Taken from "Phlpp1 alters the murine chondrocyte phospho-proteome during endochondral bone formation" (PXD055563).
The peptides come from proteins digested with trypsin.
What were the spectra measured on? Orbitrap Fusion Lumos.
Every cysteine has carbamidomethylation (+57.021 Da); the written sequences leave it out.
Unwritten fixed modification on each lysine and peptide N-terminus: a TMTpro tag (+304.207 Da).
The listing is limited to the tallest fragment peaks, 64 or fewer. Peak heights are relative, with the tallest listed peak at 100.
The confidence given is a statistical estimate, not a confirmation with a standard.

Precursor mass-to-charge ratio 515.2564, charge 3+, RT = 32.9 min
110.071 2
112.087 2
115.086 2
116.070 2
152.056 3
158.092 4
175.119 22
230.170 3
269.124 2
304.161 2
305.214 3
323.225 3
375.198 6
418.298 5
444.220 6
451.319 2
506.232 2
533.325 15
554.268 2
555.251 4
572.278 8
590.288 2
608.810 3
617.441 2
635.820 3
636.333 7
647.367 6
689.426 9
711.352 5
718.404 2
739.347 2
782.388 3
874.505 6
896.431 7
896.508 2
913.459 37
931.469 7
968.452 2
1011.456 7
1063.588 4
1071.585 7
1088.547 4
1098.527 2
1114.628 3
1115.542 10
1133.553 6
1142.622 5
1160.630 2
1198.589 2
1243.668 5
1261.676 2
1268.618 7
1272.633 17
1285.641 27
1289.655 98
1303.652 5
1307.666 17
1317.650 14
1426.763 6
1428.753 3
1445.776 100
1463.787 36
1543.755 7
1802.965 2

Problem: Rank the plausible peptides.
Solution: LDNARQS(+79.97)AER
Confidence: confident, 99%
Alternatives: none

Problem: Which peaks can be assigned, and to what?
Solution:
  112.087 immonium R-NH3
  158.092 y1-NH3
  175.119 y1
  304.161 y2
  305.214 intact tag
  375.198 y3
  418.298 b1
  444.220 y4-H3PO4
  533.325 b2
  572.278 y5-H3PO4
  636.333 b9-H3PO4(2+)
  647.367 b3
  718.404 b4
  874.505 b5
  913.459 y8-H3PO4
  1071.585 b7-H3PO4
  1142.622 b8-H3PO4
  1543.755 prec

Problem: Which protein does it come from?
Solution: Prelamin-A/C (Lmna, P48678), residues 271 to 280.